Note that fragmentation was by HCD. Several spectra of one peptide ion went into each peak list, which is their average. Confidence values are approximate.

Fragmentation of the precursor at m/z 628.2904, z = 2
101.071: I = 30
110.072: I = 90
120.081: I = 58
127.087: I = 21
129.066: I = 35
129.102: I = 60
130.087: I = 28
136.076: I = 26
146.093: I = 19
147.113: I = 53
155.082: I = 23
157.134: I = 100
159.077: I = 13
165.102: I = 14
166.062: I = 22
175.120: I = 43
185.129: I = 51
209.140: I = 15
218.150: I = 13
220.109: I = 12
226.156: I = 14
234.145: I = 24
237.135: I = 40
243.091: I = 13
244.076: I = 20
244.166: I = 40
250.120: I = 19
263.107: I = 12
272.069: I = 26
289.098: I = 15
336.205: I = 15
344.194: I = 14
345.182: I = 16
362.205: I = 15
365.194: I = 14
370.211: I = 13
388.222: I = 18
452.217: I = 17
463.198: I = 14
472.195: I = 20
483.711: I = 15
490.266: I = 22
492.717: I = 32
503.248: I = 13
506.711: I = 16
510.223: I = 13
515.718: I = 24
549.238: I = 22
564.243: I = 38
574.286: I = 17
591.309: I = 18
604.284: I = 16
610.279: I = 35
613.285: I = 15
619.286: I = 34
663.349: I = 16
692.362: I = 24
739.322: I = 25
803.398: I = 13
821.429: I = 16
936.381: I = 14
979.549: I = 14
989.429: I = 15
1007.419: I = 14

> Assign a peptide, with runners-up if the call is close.
QC(cam)FQTTGAQSK
How sure: almost certain

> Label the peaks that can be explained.
147.113: y1
234.145: y2
362.205: y3
490.266: y5
591.309: y6
692.362: y7
289.098: b2
129.102: y1-H2O
130.087: y1-NH3
344.194: y3-H2O
345.182: y3-NH3
574.286: y6-NH3
803.398: y8-NH3
272.069: b2-NH3
101.071: a1
619.286: precursor-H2O++
120.081: F immonium